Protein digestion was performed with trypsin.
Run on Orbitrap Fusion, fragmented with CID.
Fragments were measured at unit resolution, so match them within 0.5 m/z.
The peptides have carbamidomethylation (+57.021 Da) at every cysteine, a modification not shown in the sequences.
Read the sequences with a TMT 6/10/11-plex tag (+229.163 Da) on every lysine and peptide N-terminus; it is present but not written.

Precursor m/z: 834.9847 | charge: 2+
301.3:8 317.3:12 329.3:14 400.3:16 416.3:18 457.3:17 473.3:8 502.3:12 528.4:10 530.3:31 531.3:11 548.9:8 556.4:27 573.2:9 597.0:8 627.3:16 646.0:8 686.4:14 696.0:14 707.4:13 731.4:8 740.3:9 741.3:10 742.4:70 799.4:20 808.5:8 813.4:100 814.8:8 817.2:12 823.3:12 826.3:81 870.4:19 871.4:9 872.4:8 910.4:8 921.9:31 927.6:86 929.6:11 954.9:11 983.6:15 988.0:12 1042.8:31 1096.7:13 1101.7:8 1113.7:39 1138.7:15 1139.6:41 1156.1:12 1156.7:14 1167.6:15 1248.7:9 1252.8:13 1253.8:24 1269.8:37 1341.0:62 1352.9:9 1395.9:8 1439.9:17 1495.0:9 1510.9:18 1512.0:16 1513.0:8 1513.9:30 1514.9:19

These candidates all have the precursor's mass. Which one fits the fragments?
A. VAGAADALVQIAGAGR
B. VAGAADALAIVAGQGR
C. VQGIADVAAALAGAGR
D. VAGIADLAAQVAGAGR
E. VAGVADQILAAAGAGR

E
The matched b and y ions number 7 for A, 8 for B, 10 for C, 8 for D and 20 for E.

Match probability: 99%
Fragment assignments:
mz,ion
301.3,a1+
329.3,b1+
400.3,b2+
457.3,b3+
502.3,y6+
528.4,a4+
556.4,b4+
573.2,y7+
627.3,b5+
686.4,y8+
742.4,b6+
799.4,y9+
826.3,parent-H2O++
870.4,b7+
871.4,b7+ isotope
927.6,y10+
983.6,b8+
1042.8,y11+
1096.7,b9+
1113.7,y12+
1167.6,b10+
1269.8,y14+
1341.0,y15+
1495.0,b15+